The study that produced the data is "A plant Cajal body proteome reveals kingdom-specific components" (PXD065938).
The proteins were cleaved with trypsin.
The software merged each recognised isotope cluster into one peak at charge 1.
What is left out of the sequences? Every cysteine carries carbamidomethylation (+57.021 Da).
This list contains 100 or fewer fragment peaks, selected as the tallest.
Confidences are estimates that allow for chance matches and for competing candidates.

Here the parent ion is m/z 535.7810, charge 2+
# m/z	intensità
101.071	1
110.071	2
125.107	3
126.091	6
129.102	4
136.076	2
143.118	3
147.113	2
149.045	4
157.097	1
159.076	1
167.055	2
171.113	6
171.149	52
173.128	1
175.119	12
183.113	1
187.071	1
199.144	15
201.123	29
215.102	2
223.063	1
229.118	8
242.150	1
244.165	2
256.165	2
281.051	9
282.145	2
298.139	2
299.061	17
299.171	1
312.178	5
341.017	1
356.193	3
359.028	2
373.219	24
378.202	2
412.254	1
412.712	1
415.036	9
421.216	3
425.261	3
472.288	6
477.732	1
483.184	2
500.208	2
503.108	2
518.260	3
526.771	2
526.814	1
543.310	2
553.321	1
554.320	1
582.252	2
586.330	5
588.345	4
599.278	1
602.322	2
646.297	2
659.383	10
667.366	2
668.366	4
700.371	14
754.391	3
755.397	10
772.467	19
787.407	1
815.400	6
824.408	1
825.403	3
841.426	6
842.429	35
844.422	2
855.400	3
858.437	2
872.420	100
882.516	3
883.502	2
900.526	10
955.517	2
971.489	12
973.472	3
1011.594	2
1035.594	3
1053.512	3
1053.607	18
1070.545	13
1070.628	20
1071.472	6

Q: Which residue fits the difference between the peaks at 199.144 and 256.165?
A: Observed 57.021, residue mass 57.021, matched to glycine (G).

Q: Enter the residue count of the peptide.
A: Residues: 10.

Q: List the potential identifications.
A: {"VVGDNNVPTR": 0.99}

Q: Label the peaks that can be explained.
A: internal-VG-CO = 129.102, internal-VG = 157.097, a2 = 171.149, y1 = 175.119, b2 = 199.144, b3 = 256.165, y3-NH3 = 356.193, y3 = 373.219, y4 = 472.288, y9-NH3++ = 477.732, b6-NH3 = 582.252, y5 = 586.330, b6 = 599.278, y6 = 700.371, y7 = 815.400, y8-NH3 = 855.400, y8 = 872.420, y9 = 971.489

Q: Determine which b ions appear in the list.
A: b2, b3 and b6.

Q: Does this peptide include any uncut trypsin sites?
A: No.